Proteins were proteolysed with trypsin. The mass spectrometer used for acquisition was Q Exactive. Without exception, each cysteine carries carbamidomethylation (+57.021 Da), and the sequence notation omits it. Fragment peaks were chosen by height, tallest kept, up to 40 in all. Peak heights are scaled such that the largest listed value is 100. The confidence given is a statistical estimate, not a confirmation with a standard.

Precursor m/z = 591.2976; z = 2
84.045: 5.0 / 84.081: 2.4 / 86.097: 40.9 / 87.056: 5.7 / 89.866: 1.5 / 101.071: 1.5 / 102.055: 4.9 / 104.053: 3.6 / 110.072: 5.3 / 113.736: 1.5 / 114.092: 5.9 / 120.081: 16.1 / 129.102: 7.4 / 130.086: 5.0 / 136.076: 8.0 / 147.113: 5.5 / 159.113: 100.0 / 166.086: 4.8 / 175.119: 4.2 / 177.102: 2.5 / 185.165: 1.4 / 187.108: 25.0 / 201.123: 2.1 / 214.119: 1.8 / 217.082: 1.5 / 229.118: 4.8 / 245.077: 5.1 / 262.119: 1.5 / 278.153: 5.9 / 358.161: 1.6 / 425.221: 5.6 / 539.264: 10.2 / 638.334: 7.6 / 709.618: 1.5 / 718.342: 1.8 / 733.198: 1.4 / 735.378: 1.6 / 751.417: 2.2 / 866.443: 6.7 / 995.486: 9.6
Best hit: SVEDIVNFMK (almost certain)
Error: +0.7 ppm
Bond coverage: 8 of 9
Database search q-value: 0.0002
Precursor neutral mass: 1180.581 Da
Peak labels: 159.11 = a2+; 86.10 = imm(L/I); 187.11 = b2+; 120.08 = imm(F); 539.26 = y4+; 995.49 = y8+; 638.33 = y5+; 129.10 = y1-H2O+; 866.44 = y7+; 278.15 = y2+; 87.06 = imm(N); 425.22 = y3+; 147.11 = y1+; 245.08 = ED internal; 130.09 = y1-NH3+; 84.05 = imm(E-H2O); 102.06 = imm(E); 229.12 = VE internal; 104.05 = imm(M); 84.08 = imm(K-NH3); 751.42 = y6+; 201.12 = VE-CO internal; 214.12 = VN internal; 358.16 = EDI internal; 217.08 = ED-CO internal; 262.12 = NF internal